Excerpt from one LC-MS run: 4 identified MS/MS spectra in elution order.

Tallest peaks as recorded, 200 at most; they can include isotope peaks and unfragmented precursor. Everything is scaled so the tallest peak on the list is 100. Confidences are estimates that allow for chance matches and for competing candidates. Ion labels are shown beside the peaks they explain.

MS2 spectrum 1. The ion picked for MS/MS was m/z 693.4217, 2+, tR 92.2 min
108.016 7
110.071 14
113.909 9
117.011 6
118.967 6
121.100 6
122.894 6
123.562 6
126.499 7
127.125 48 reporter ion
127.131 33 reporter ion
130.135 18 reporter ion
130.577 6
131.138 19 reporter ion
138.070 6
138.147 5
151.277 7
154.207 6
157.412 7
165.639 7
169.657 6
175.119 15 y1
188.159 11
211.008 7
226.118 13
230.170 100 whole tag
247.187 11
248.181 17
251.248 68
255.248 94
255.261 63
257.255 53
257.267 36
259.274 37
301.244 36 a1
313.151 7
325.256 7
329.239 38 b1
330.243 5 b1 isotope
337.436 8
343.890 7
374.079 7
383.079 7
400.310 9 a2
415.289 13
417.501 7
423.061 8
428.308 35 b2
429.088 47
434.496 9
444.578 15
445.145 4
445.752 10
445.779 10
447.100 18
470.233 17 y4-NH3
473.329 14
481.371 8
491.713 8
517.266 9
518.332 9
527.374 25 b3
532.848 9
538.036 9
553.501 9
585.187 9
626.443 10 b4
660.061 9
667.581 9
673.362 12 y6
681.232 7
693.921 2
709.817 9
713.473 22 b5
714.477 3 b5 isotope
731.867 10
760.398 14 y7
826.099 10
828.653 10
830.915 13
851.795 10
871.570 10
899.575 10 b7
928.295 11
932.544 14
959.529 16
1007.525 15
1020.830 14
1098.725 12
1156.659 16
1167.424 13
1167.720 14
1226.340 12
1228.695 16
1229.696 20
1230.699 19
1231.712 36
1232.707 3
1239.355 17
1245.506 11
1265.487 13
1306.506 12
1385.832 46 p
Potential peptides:
  (+229.16)-VVVVSVSPQSR: firm, 99%
Monoisotopic mass: 1384.8241 Da; Backbone bonds with an ion: 7 of 10

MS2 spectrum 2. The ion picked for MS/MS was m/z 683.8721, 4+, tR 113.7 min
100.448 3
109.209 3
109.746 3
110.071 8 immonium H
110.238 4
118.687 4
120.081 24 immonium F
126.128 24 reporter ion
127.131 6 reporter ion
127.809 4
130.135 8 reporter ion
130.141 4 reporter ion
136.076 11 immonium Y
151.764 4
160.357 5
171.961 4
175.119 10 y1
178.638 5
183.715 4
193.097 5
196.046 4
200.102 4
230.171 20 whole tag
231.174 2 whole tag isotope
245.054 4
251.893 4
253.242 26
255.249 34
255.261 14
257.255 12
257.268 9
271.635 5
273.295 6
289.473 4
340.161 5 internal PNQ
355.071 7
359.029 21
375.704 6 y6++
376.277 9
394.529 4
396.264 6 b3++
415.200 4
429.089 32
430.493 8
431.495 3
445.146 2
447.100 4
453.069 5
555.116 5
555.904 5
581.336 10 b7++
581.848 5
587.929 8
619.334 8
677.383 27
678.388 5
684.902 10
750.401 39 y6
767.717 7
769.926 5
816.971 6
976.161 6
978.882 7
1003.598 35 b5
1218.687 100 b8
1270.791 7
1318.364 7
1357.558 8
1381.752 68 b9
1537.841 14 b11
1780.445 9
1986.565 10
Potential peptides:
  (+229.16)-GK(+229.16)FPDSAGYVGFANLPNQVHR: good, 90%
Monoisotopic mass: 2731.4600 Da; Backbone bonds with an ion: 8 of 20

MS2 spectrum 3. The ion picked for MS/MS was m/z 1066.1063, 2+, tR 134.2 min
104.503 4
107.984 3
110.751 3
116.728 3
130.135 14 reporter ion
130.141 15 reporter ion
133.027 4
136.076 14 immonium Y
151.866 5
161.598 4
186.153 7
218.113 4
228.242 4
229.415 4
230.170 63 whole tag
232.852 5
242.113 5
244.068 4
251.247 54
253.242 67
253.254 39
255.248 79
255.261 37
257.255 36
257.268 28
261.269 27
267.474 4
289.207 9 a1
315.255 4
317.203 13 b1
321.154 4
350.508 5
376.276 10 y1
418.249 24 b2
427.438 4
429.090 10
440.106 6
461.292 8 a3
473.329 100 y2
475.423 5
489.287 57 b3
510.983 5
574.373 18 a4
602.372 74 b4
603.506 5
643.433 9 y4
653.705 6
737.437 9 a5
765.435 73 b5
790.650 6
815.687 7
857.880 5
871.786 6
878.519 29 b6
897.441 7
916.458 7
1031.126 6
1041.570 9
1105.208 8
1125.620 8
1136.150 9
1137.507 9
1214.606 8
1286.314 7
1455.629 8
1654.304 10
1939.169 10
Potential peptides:
  (+229.16)-STALYIYTSGTTGLPK(+229.16): firm, 99%
Monoisotopic mass: 2130.1978 Da; Backbone bonds with an ion: 9 of 15

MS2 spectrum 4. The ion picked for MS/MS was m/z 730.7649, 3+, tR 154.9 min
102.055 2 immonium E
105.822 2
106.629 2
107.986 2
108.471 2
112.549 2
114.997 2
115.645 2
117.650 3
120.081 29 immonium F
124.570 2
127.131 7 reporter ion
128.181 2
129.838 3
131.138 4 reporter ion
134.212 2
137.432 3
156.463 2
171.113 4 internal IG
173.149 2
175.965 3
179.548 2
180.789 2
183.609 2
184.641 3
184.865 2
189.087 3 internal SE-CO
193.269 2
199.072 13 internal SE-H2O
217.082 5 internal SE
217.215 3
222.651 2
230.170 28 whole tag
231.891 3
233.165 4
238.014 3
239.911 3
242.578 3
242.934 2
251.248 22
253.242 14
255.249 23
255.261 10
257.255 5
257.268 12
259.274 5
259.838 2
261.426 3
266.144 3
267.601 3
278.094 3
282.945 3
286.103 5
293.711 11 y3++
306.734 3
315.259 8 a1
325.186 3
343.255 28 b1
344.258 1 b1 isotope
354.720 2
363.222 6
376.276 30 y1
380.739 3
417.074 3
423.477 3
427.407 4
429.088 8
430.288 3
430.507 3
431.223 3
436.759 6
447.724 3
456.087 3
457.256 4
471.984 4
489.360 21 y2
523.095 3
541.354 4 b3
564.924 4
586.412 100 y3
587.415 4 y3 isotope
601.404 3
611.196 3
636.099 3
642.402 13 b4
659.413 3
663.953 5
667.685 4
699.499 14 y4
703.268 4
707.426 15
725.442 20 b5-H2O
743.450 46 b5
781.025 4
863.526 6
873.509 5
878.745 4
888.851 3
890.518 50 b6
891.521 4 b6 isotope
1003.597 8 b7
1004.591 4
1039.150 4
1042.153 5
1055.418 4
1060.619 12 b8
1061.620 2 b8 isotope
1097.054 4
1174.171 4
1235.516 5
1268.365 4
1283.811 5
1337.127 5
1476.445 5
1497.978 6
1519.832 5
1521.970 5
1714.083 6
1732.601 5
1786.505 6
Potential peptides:
  (+229.16)-LPTTTFIGGSESALPLK(+229.16): firm, 99%
Monoisotopic mass: 2189.2713 Da; Backbone bonds with an ion: 11 of 16

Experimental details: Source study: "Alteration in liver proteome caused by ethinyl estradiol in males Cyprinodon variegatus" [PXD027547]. The sample under study is from Cyprinodon variegatus. The sample: run type: fraction series; material: liver; sex: male; TMT mix: 5 ethinyl estradiol 100 ng/L pools and 5 solvent control (DMSO) pools; time: 7 days exposure. The digesting enzyme was trypsin. The mass spectrometer used for acquisition was LTQ Orbitrap Elite.